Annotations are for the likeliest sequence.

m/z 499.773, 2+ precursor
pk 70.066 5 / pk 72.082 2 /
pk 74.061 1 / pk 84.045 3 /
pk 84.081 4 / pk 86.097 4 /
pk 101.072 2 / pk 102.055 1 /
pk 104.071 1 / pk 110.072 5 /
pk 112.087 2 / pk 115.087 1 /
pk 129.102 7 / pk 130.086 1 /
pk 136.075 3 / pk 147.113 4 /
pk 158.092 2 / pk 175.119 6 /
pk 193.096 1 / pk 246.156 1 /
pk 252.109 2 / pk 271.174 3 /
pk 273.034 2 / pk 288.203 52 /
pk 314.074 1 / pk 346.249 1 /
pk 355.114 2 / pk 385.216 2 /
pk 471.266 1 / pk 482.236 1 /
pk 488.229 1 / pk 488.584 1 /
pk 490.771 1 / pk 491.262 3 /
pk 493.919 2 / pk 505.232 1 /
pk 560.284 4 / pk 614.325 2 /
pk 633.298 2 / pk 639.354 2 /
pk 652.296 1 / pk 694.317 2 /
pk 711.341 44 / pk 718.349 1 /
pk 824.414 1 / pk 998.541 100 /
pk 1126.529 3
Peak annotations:
175.119,y1
288.203,y2
614.325,y5
385.216,b3
711.341,b6
158.092,y1-NH3
271.174,y2-NH3
482.236,b4-NH3
694.317,b6-NH3
490.771,parent-H2O++
491.262,parent-NH3++
998.541,parent
70.066,imm(P)
72.082,imm(V)
84.045,imm(E-H2O)
86.097,imm(L/I)
102.055,imm(E)
112.087,imm(R-NH3)
Likeliest peptide: RVENPDLR 80%

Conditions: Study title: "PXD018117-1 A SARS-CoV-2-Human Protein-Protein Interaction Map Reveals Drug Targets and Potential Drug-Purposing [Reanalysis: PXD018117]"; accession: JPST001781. Proteins were proteolysed with trypsin. Measurements were performed with Q Exactive Plus as the instrument.